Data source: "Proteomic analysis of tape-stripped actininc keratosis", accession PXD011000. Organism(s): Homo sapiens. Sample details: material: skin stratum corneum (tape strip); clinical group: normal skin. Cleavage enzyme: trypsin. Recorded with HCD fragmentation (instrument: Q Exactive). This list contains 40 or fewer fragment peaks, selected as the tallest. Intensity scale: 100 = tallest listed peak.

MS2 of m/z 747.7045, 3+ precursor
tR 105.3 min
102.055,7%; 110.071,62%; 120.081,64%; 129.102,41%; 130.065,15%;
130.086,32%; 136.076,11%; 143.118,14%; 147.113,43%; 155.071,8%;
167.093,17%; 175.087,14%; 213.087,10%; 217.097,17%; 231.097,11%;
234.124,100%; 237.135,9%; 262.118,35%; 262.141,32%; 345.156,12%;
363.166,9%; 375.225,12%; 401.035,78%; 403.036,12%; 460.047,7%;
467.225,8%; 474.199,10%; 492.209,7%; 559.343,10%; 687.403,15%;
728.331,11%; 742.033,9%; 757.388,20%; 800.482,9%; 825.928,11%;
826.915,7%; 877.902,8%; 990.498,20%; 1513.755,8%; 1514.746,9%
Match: NFTEVHPDYGSH[+57.0215]IQALLDK [tentative]; else NFTEVHPD[+57.0215]YGSHIQALLDK [doubtful]
Neutral mass: 2240.092 Da
Marked peaks, taking the likeliest candidate: imm E 102.055 | imm H 110.071 | imm F 120.081 | y1-H2O 129.102 | y1-NH3 130.086 | imm Y 136.076 | y1 147.113 | int(PD) 213.087 | int(TE) 231.097 | a2 234.124 | int(VH) 237.135 | b2 262.118 | y2 262.141 | b3-H2O 345.156 | b3 363.166 | y3 375.225 | int(TEVH) 467.225 | b4-H2O 474.199 | b4 492.209 | y5 559.343 | y6 687.403 | b6 728.331 | p-NH3+++ 742.033 | y13++ 757.388 | y7 800.482 | y14++ 825.928 | b17++ 990.498 | y13 1513.755 | y13 iso1 1514.746